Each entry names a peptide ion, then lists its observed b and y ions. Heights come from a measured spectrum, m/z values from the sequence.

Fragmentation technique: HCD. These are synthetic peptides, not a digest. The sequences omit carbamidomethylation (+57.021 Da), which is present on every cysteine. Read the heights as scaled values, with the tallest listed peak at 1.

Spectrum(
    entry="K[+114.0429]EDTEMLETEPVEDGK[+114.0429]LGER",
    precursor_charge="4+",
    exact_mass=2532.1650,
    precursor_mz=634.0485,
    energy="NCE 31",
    msms={175.119: (0.06, "y1"), 361.183: (0.17, "y3"), 372.188: (0.04, "b2"), 405.211: (0.02, "y10 3+"), 424.676: (0.02, "b6 2+"), 474.267: (0.16, "y4"), 481.218: (0.02, "b7 2+"), 487.215: (0.03, "b3"), 509.252: (0.03, "y8 2+"), 558.786: (0.04, "y9 2+"), 588.262: (0.05, "b4"), 596.264: (0.02, "b9 2+"), 607.312: (1.00, "y10 2+"), 716.405: (0.03, "y5"), 717.305: (0.39, "b5"), 722.357: (0.07, "y12 2+"), 773.426: (0.18, "y6"), 786.879: (0.03, "y13 2+"), 843.421: (0.02, "y14 2+"), 848.345: (0.54, "b6"), 888.453: (0.20, "y7"), 961.430: (0.15, "b7"), 1017.496: (0.36, "y8"), 1090.472: (0.04, "b8"), 1116.564: (0.09, "y9"), 1213.617: (0.28, "y10")}
)

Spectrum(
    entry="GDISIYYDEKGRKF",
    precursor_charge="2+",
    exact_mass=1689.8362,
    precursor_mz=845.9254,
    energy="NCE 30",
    msms={286.140: (0.16, "b3"), 373.172: (0.52, "b4"), 486.256: (0.14, "b5"), 507.304: (0.19, "y4"), 603.301: (0.45, "y9 2+"), 635.399: (0.18, "y5"), 659.843: (0.20, "y10 2+"), 703.359: (0.32, "y11 2+"), 759.901: (0.27, "y12 2+"), 763.386: (0.17, "b13 2+"), 764.441: (0.36, "y6"), 879.468: (0.25, "y7"), 1042.532: (0.56, "y8"), 1205.595: (1.00, "y9"), 1318.679: (0.13, "y10")}
)

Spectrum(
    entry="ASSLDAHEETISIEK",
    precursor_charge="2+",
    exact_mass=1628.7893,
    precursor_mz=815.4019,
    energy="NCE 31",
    msms={147.113: (0.86, "y1"), 159.076: (0.16, "b2"), 246.108: (0.20, "b3"), 276.155: (1.00, "y2"), 359.193: (0.09, "b4"), 389.239: (0.31, "y3"), 474.219: (0.20, "b5"), 476.271: (0.93, "y4"), 521.228: (0.07, "b10 2+"), 543.277: (0.55, "y9 2+"), 545.257: (0.10, "b6"), 578.796: (0.35, "y10 2+"), 589.356: (0.16, "y5"), 621.286: (0.15, "b12 2+"), 636.309: (0.34, "y11 2+"), 682.315: (0.48, "b7"), 690.403: (0.36, "y6"), 692.851: (0.28, "y12 2+"), 736.367: (0.56, "y13 2+"), 779.883: (0.27, "y14 2+"), 811.358: (0.48, "b8"), 819.446: (0.47, "y7"), 940.401: (0.41, "b9"), 948.488: (0.92, "y8"), 1041.448: (0.27, "b10"), 1085.547: (0.83, "y9"), 1154.532: (0.39, "b11"), 1156.584: (0.48, "y10"), 1241.564: (0.34, "b12"), 1271.611: (0.64, "y11"), 1354.649: (0.08, "b13"), 1471.728: (0.09, "y13"), 1483.691: (0.21, "b14")}
)

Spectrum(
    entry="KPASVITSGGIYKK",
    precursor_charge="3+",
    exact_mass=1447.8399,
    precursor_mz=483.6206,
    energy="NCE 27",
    msms={147.113: (0.09, "y1"), 226.155: (0.03, "b2"), 275.208: (0.07, "y2"), 276.181: (0.02, "y4 2+"), 297.192: (0.01, "b3"), 298.692: (0.03, "b6 2+"), 304.692: (0.07, "y5 2+"), 333.203: (0.16, "y6 2+"), 349.216: (0.13, "b7 2+"), 376.719: (0.38, "y7 2+"), 384.224: (0.06, "b4"), 427.243: (0.35, "y8 2+"), 438.271: (0.17, "y3"), 483.293: (1.00, "b5"), 483.785: (0.13, "y9 2+"), 551.355: (0.05, "y4"), 576.835: (0.05, "y11 2+"), 596.377: (0.58, "b6"), 608.377: (0.17, "y5"), 612.353: (0.10, "y12 2+"), 651.874: (0.08, "b13 2+"), 660.880: (0.78, "y13 2+"), 665.398: (0.50, "y6"), 697.424: (0.15, "b7"), 752.430: (0.67, "y7"), 784.456: (0.03, "b8"), 841.478: (0.01, "b9"), 853.478: (0.54, "y8"), 898.499: (0.06, "b10"), 966.562: (0.06, "y9"), 1011.583: (0.02, "b11"), 1152.662: (0.02, "y11"), 1174.647: (0.02, "b12")}
)

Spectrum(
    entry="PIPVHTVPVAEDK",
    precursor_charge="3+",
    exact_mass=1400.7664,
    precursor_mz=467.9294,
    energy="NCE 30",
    msms={147.113: (0.18, "y1"), 211.144: (0.39, "b2"), 262.140: (0.33, "y2"), 272.666: (0.20, "b5 2+"), 323.190: (0.25, "b6 2+"), 329.674: (0.25, "y6 2+"), 391.182: (0.08, "y3"), 407.265: (0.02, "b4"), 462.219: (0.31, "y4"), 498.261: (0.50, "y9 2+"), 544.324: (0.05, "b5"), 547.796: (0.06, "y10 2+"), 561.288: (0.10, "y5"), 596.322: (0.41, "y11 2+"), 645.372: (0.02, "b6"), 652.864: (0.06, "y12 2+"), 658.341: (1.00, "y6"), 757.409: (0.18, "y7"), 858.457: (0.24, "y8"), 995.516: (0.10, "y9")}
)